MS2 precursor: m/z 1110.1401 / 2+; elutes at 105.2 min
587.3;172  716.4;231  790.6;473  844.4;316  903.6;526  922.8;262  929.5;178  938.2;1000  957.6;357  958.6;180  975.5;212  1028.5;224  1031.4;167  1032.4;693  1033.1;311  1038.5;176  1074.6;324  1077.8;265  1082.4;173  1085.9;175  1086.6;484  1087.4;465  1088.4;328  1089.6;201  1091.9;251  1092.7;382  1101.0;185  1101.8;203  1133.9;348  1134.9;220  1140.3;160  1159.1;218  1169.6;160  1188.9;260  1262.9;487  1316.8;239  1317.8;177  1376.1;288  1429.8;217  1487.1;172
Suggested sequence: (tmt)-DLEEQIETELGK(tmt)K(tmt), probability 99%
Modified residues: a TMT 6/10/11-plex tag on the N-terminus, a TMT 6/10/11-plex tag on K12 and a TMT 6/10/11-plex tag on K13 | Formula: C89[13C]12H170N19[15N]3O32 | Precursor error: -0.4 ppm | Share of listed intensity explained: 53% | Protein's organism: Homo sapiens | Observed mass: 2218.266 Da
Identified fragments:
  790.6 y3
  903.6 y4
  1133.9 y6
  1262.9 y7
  1376.1 y8
  938.2 y12²⁺
  587.3 b3
  716.4 b4
  844.4 b5
  957.6 b6
  1086.6 b7
  1316.8 b9
  1429.8 b10
  922.8 b12²⁺
  1169.6 b8-H2O
  1101.0 p-H2O²⁺
  958.6 b6 isotope
  1134.9 y6 isotope
  1317.8 b9 isotope

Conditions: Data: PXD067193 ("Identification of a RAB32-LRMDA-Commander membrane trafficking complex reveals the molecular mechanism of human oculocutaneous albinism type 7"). Species sampled: Homo sapiens. Experimental condition: material: GFP-trap pulldown from cultured cells; treatment: GFP-trap pull-down; method: TMT 10plex, high-pH fractionated, SPS-MS3, Proteome Discoverer result file. Enzymatic digestion was performed using trypsin. Which fragmentation method? CID. The fragment scans are low resolution (about ±0.5 m/z).